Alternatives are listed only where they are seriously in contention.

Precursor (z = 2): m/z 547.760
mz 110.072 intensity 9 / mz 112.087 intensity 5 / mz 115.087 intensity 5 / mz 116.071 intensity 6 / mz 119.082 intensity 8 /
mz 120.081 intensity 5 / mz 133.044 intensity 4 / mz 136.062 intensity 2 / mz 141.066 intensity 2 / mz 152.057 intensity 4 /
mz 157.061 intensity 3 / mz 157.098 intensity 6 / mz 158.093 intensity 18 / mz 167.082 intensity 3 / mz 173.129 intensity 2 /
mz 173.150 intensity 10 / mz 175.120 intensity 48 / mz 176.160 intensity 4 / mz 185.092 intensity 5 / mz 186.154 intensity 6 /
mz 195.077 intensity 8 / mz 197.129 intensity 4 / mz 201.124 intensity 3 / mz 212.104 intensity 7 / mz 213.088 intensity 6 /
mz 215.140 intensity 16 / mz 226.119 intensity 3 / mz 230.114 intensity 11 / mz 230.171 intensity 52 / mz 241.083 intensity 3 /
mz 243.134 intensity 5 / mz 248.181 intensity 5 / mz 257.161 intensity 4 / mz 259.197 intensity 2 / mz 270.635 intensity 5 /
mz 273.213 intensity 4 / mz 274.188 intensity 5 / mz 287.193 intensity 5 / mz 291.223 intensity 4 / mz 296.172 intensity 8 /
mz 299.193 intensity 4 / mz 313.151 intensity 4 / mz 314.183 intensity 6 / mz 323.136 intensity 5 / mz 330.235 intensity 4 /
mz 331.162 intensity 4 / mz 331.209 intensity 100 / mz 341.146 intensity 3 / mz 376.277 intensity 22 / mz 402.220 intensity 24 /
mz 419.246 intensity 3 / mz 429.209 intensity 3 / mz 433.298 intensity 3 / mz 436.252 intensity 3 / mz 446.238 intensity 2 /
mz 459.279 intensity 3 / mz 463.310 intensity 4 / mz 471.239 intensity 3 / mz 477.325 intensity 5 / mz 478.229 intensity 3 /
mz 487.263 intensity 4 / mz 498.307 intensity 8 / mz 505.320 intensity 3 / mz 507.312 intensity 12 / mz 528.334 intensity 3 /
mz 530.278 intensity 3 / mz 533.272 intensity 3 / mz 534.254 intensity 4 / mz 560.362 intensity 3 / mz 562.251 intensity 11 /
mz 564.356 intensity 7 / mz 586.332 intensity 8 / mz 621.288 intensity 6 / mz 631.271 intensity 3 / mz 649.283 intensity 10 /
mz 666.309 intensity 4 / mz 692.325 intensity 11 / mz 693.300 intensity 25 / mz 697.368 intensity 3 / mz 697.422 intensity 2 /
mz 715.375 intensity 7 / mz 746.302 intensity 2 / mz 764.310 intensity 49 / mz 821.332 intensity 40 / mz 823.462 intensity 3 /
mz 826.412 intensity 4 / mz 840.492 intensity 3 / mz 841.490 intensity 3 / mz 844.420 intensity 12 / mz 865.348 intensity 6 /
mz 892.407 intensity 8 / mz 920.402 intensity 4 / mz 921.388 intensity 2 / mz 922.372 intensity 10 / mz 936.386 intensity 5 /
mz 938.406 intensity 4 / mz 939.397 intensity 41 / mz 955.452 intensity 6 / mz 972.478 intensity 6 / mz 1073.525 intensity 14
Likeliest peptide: (tmt)-GN(deam)C(cam)SDGVR 99%
Modified residues: a TMT 6/10/11-plex tag on the N-terminus, deamidation on N2 and carbamidomethylation on C3
Chemical formula: C39[13C]4H72N13[15N]O17S
Explained intensity: 51%
Cleavages seen: 7 of 7
Source protein: Stabilin-1 (Stab1, Q8R4Y4)
Residues: 745-752
Species: Mus musculus
Neutral mass: 1093.505 Da
Explained peaks: y3 331.21 | intact tag 230.17 | b5 764.31 | y1 175.12 | b6 821.33 | y6 693.30 | b2 402.22 | y1-NH3 158.09 | b3 562.25 | b4 649.28 | a7 892.41 | internal GV 157.10 | y3-NH3 314.18 | a4 621.29 | imm. R-NH3 112.09 | b1 287.19 | y2 274.19 | a3 534.25 | imm. C(cam) 133.04 | b7 920.40 | y2-NH3 257.16 | y5 533.27 | y4-NH3 429.21 | b4-H2O 631.27 | b5-H2O 746.30 | a1 259.20 | y4 446.24

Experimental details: Organism(s): Mus musculus. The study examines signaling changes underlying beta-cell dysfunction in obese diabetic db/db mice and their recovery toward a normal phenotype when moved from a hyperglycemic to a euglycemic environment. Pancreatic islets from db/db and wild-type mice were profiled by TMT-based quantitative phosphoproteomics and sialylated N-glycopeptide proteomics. Recorded for this sample: strain: C57BL/6J; material: pancreatic islets.